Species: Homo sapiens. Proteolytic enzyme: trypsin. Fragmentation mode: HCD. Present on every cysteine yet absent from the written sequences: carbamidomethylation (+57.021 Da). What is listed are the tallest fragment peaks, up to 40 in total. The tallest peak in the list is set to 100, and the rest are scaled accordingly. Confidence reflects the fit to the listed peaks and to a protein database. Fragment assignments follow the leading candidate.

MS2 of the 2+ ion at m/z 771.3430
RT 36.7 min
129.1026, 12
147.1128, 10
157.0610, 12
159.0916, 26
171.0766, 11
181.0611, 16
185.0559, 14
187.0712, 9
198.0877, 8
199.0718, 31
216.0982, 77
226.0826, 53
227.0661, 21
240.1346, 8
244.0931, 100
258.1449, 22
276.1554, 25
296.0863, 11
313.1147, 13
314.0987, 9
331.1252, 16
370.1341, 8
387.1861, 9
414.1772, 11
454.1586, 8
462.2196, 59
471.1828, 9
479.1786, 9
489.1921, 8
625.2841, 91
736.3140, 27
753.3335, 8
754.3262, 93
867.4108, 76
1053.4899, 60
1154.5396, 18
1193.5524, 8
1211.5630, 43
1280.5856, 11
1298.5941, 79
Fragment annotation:
m/z 147.1128: y1 +K
m/z 276.1554: y2 +E
m/z 462.2196: y4 +GE
m/z 625.2841: y5 +Y
m/z 754.3262: y6 +Q(+0.98)
m/z 867.4108: y7 +I
m/z 1053.4899: y8 +W
m/z 1154.5396: y9 +T
m/z 1211.5630: y10 +G
m/z 1298.5941: y11 +S
m/z 244.0931: b2 +NE
m/z 331.1252: b3 +S
m/z 489.1921: b5 +GT
m/z 129.1026: y1-H2O
m/z 258.1449: y2-H2O
m/z 387.1861: y3-H2O
m/z 736.3140: y6-H2O
m/z 1193.5524: y10-H2O
m/z 1280.5856: y11-H2O
m/z 226.0826: b2-H2O
m/z 227.0661: b2-NH3
m/z 313.1147: b3-H2O
m/z 314.0987: b3-NH3
m/z 370.1341: b4-H2O
m/z 471.1828: b5-H2O
m/z 216.0982: a2
m/z 187.0712: int(GE)
m/z 479.1786: int(Q(+0.98)YGE)
m/z 159.0916: imm(W)
Call: NESGTWIQ(+0.98)YGEEK 99%
Modifications: deamidation on Q8
Chemical formula: C67H96N16O26
Calculated mass: 1540.6682 Da
Precursor error: +2.1 ppm